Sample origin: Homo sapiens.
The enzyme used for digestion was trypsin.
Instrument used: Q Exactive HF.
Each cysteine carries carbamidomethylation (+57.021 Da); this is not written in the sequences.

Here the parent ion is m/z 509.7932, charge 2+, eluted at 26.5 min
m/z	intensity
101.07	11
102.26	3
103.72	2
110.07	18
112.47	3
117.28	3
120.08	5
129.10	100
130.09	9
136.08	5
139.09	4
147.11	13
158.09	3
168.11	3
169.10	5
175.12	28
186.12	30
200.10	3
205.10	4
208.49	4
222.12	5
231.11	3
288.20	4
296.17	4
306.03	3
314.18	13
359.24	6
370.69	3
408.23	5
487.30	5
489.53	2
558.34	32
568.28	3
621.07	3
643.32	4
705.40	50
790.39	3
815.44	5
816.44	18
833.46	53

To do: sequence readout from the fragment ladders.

Given a precursor m/z of 509.7932 and a charge of 2+, the neutral mass equals 1017.572 Da.

y ladder, starting at 19.018 for water plus a proton, read from the C-terminus:
y1 175.12: +156.10 = R
y2 288.20: +113.08 = L/I
y3 359.24: +71.04 = A
y4 487.30: +128.06 = Q
y5 558.34: +71.04 = A
y6 705.40: +147.06 = F
y7 833.46: +128.06 = Q
MH+ minus the last y ion: 185.12 = tentatively G + K, order unknown

b-ion ladder, read starting at the N-terminus, from a single proton (1.007):
b2 186.12: +185.11 = tentatively G + K, order unknown
b3 314.18: +128.06 = Q

The steps fix <gap 185.11>QFAQALR, where a mass stands for residues that they leave open. Any L could be I.

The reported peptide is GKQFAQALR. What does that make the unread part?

Gap 185.11 -> GK (185.116)
Total: 1017.572 Da calculated, 1017.572 Da from the precursor.

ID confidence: 99%
Fragment ions: 101.07 [imm(Q)], 120.08 [imm(F)], 158.09 [y1-NH3], 168.11 [b2-H2O], 169.10 [b2-NH3], 175.12 [y1], 186.12 [b2], 200.10 [int(AQ)], 222.12 [b4-H2O++], 288.20 [y2], 296.17 [b3-H2O], 314.18 [b3], 359.24 [y3], 487.30 [y4], 558.34 [y5], 643.32 [b6-NH3], 705.40 [y6], 816.44 [y7-NH3], 833.46 [y7]